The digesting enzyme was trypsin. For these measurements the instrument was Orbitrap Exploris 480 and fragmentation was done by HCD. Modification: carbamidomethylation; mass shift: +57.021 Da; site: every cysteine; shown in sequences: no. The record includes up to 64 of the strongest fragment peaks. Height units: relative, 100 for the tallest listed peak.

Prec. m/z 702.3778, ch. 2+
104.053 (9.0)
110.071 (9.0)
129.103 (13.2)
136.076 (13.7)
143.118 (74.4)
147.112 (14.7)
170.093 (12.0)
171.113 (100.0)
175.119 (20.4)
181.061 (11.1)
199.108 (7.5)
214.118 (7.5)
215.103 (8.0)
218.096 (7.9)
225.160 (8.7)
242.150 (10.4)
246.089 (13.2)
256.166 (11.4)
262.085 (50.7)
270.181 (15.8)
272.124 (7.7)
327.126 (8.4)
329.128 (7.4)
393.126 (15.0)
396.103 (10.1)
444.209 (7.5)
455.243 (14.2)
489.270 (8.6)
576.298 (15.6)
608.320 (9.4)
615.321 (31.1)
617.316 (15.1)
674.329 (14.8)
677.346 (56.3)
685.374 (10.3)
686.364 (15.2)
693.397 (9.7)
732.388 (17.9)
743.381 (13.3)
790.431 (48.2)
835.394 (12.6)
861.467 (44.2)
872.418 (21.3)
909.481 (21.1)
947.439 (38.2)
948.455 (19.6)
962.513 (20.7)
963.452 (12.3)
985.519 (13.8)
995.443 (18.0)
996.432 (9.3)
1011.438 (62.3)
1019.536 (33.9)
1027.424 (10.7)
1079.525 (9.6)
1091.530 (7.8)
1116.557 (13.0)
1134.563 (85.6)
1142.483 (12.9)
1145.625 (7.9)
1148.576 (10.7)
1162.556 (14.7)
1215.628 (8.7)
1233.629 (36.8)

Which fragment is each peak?
y1-H2O	129.10
a2	143.12
y1	147.11
b2	171.11
int VN[+0.9840]	215.10
b3	270.18
int VN[+0.9840]G	272.12
y5	489.27
y6	576.30
y13-H2O^2+	608.32
y13^2+	617.32
y7	677.35
y8	790.43
y9	861.47
y10	962.51
y11	1019.54
y12-H2O	1116.56
y12	1134.56
y13-H2O	1215.63
y13	1233.63

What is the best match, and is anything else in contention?
AVVN[+0.9840]GTAITSGDVAK
Probability correct: 90%

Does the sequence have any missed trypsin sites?
No missed sites.

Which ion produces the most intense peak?
The peak at m/z 171.113 is b2: the first 2 residues (AV), charge 1+.

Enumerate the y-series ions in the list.
y1, y5, y6, y7, y8, y9, y10, y11, y12 and y13.